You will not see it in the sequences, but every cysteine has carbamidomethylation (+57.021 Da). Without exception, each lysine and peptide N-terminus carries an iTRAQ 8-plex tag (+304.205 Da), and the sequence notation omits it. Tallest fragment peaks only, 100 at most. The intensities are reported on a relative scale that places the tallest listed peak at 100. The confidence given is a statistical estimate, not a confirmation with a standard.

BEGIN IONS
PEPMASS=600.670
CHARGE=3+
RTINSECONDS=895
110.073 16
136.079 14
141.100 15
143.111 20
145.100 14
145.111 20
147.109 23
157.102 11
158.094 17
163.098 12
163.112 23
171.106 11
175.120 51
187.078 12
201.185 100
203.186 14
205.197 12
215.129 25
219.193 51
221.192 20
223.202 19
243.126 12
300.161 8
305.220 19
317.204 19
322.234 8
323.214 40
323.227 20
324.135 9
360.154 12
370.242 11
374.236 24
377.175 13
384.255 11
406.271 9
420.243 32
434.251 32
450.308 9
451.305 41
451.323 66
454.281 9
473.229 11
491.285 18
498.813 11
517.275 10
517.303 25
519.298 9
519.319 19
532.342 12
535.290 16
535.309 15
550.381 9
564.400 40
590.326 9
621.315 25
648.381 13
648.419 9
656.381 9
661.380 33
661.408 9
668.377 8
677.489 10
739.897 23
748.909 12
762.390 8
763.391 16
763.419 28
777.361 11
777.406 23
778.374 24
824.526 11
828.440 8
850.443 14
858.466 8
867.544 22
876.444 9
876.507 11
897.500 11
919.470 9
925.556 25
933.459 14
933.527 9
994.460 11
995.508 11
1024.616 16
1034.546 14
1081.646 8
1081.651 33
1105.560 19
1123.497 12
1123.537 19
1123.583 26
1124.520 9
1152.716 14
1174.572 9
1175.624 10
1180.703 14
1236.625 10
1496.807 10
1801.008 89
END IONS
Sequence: ETIDSSGEIIK
Confidence: highly likely, 90%
Modifications: only the fixed ones; Formula: C64[13C]14H134N18[15N]2O27; Bond coverage: 8 of 10; Residues the ladder does not order: S6-E8
Peak identities: 451.323 y1, 564.400 y2, 677.489 y3, 519.319 y7^2+, 434.251 b1, 535.309 b2, 648.381 b3, 763.419 b4, 850.443 b5, 1123.537 b8, 1236.625 b9, 919.470 b6-H2O

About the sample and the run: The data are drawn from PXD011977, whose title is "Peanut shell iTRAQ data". The sample was taken from Arachis hypogaea. Digestion of the proteins employed trypsin. Instrument = TripleTOF 5600.